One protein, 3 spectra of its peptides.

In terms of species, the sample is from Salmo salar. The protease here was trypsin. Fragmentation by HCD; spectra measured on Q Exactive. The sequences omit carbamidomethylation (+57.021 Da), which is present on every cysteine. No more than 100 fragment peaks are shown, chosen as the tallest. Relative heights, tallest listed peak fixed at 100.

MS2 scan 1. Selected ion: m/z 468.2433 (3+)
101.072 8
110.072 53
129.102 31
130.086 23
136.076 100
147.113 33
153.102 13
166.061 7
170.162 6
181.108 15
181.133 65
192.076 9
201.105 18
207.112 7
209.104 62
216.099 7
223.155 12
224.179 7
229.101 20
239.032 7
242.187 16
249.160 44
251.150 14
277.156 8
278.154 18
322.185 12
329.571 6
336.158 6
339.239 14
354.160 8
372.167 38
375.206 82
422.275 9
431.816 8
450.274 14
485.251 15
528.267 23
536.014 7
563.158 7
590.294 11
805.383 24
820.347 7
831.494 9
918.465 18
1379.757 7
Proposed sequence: LYAHLSQSQPMK [99%]
What each peak is: 147.113 y1+ | 278.154 y2+ | 375.206 y3+ | 590.294 y5+ | 805.383 y7+ | 918.465 y8+ | 528.267 y9++ | 277.156 b2+ | 485.251 b4+ | 129.102 y1-H2O+ | 130.086 y1-NH3+ | 249.160 a2+ | 181.108 internal AH-CO | 201.105 internal PM-CO | 209.104 internal AH | 216.099 internal SQ | 223.155 internal HL-CO | 229.101 internal PM | 251.150 internal HL | 322.185 internal AHL | 372.167 internal YAH | 101.072 imm Q | 110.072 imm H | 136.076 imm Y

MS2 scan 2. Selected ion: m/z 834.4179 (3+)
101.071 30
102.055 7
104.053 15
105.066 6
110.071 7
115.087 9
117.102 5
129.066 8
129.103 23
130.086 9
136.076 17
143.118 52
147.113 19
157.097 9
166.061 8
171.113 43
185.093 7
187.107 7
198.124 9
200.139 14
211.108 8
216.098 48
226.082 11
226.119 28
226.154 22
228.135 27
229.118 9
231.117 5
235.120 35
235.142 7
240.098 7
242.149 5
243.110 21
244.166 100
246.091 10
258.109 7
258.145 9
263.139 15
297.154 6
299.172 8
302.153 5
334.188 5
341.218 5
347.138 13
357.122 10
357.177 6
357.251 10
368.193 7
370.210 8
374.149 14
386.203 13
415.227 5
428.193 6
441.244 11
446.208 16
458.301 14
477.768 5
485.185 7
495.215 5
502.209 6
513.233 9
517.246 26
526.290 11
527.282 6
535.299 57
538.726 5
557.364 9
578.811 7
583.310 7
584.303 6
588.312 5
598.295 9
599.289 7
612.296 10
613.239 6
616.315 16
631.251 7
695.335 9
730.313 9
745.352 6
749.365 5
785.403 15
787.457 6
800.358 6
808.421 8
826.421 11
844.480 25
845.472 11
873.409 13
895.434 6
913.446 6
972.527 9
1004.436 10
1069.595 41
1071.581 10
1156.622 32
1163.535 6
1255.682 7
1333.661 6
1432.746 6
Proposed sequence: AVSQMVEQMNQVSPQGTEVTLPK [99%]
What each peak is: 147.113 y1+ | 244.166 y2+ | 357.251 y3+ | 458.301 y4+ | 557.364 y5+ | 787.457 y7+ | 844.480 y8+ | 972.527 y9+ | 1069.595 y10+ | 535.299 y10++ | 1156.622 y11+ | 578.811 y11++ | 1255.682 y12+ | 171.113 b2+ | 258.145 b3+ | 386.203 b4+ | 517.246 b5+ | 616.315 b6+ | 745.352 b7+ | 873.409 b8+ | 1004.436 b9+ | 129.103 y1-H2O+ | 130.086 y1-NH3+ | 226.154 y2-H2O+ | 477.768 y9-H2O++ | 526.290 y10-H2O++ | 368.193 b4-H2O+ | 598.295 b6-H2O+ | 599.289 b6-NH3+ | 143.118 a2+ | 157.097 internal SP-CO | 185.093 internal SP | 187.107 internal VS | 198.124 internal PQ-CO | 200.139 internal QV-CO | 211.108 internal VE-H2O | 216.098 internal SQ | 226.119 internal PQ | 228.135 internal QV | 229.118 internal VE | 231.117 internal MV | 240.098 internal EQ-H2O | 243.110 internal NQ | 246.091 internal MN | 258.109 internal EQ | 347.138 internal SQM | 357.177 internal VEQ | 374.149 internal QMN | 446.208 internal VSQM | 502.209 internal QMNQ | 513.233 internal PQGTE | 612.296 internal PQGTEV | 101.071 imm Q | 102.055 imm E | 104.053 imm M

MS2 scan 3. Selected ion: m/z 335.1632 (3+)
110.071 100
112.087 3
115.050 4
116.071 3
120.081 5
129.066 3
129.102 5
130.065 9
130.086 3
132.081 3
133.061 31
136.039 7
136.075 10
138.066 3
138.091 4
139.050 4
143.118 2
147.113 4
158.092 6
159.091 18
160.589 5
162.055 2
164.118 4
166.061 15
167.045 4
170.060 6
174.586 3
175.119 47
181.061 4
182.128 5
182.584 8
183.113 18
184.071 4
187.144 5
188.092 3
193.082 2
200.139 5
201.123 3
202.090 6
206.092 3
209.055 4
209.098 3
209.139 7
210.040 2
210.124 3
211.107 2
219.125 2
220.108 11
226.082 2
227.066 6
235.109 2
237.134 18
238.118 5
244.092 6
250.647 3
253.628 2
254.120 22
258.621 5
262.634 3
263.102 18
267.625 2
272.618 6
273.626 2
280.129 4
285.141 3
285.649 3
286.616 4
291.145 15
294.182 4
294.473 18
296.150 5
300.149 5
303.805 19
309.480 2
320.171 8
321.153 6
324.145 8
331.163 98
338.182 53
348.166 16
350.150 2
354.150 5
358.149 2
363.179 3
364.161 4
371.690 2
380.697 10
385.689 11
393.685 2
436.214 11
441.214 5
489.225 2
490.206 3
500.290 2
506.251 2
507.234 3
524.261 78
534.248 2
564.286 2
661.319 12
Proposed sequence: DQVHWYR [99%]
What each peak is: 175.119 y1+ | 338.182 y2+ | 524.261 y3+ | 262.634 y3++ | 661.319 y4+ | 331.163 y4++ | 380.697 y5++ | 244.092 b2+ | 158.092 y1-NH3+ | 320.171 y2-H2O+ | 321.153 y2-NH3+ | 506.251 y3-H2O+ | 507.234 y3-NH3+ | 254.120 y3-NH3++ | 436.214 y6-NH3++ | 226.082 b2-H2O+ | 227.066 b2-NH3+ | 209.139 internal VH-CO | 237.134 internal VH | 296.150 internal HW-CO | 324.145 internal HW | 350.150 internal WY | 110.071 imm H | 112.087 imm R-NH3 | 136.075 imm Y | 159.091 imm W

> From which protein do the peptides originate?
Plasma protease C1 inhibitor (LOC106602690, A0A1S3RGH0).

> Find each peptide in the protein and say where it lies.
DQVHWYR (139-145), LYAHLSQSQPMK (263-274), AVSQMVEQMNQVSPQGTEVTLPK (491-513).

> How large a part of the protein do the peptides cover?
7% coverage, from 42 of 611 residues.